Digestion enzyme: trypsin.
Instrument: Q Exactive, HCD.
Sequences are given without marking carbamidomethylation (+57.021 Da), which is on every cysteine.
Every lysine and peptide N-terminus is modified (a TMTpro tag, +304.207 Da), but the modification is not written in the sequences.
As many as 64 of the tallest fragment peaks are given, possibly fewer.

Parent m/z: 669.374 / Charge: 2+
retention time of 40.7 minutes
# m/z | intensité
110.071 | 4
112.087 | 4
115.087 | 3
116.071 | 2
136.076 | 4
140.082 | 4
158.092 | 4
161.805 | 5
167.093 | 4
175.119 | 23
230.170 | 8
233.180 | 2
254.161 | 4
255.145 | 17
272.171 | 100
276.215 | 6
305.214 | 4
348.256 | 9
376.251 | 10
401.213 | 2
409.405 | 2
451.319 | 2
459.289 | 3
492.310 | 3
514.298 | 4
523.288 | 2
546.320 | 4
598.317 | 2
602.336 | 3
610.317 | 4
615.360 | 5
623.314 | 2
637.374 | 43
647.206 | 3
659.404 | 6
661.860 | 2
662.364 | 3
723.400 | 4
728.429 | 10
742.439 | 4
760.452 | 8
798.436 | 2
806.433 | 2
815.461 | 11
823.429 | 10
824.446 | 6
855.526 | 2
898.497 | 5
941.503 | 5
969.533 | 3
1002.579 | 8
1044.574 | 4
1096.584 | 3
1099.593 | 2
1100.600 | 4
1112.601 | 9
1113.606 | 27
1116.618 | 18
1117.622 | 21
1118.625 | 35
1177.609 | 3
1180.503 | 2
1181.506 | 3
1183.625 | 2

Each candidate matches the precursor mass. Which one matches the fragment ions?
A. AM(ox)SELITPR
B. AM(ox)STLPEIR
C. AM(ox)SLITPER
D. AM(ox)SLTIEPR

Option: D; peptide: AM(ox)SLTIEPR.

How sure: almost certain, 99%
Matched peaks: imm R-NH3 = 112.087 | y1-NH3 = 158.092 | y1 = 175.119 | y2-H2O = 254.161 | y2-NH3 = 255.145 | y2 = 272.171 | tag ion = 305.214 | a1 = 348.256 | b1 = 376.251 | y3 = 401.213 | b2-CH4SO = 459.289 | y4 = 514.298 | b2 = 523.288 | b3-CH4SO = 546.320 | y5-NH3 = 598.317 | b3 = 610.317 | p-CH4SO^2+ = 637.374 | b4-CH4SO = 659.404 | b4 = 723.400 | y6 = 728.429 | b5-CH4SO = 760.452 | y7-NH3 = 798.436 | b5-H2O = 806.433 | y7 = 815.461 | b5 = 824.446 | y8-CH4SO = 898.497 | b7-CH4SO = 1002.579